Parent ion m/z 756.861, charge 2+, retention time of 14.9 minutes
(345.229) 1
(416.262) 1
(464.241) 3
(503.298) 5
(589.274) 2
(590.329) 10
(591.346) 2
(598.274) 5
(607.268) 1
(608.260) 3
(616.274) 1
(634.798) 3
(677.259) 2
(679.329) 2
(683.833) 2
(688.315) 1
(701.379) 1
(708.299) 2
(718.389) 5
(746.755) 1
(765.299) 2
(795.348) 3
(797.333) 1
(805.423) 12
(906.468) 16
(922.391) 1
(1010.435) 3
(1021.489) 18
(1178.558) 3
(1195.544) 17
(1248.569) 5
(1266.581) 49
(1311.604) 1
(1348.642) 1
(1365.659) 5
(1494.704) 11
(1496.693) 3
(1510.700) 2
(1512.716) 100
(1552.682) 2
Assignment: FVAC[Propionamide]DTSQSSAGLR
Assignment confidence: 90%
Theoretical neutral mass: 1511.7038 Da
Intensity explained: 85%
Bonds covered: 11 of 13
Source protein: Histone-lysine N-methyltransferase (AM587_10011003, W2N658)
Taxon: Phytophthora nicotianae
Neutral mass: 1511.707 Da
Assigned peaks: 345.229: y3, 416.262: y4, 503.298: y5, 589.274: y11-H2O++, 590.329: y6, 598.274: y11++, 607.268: b5, 708.299: b6, 718.389: y7, 795.348: b7, 805.423: y8, 906.468: y9, 1010.435: b9, 1021.489: y10, 1195.544: y11, 1248.569: y12-H2O, 1266.581: y12, 1348.642: y13-NH3, 1365.659: y13, 1512.716: precursor

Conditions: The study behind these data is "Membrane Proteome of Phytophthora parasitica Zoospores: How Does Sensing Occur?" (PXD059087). Organism: Phytophthora nicotianae. The sample: material: zoospore flagella membrane fraction; time: zoospore stage; medium: V8 liquid medium, then 2% water agar for 7 days, zoospores released in water; extract: membrane-enriched (Mem-PER), SDS-PAGE gel band in-gel tryptic digest. Proteolysis: trypsin. MS/MS acquired on timsTOF Pro.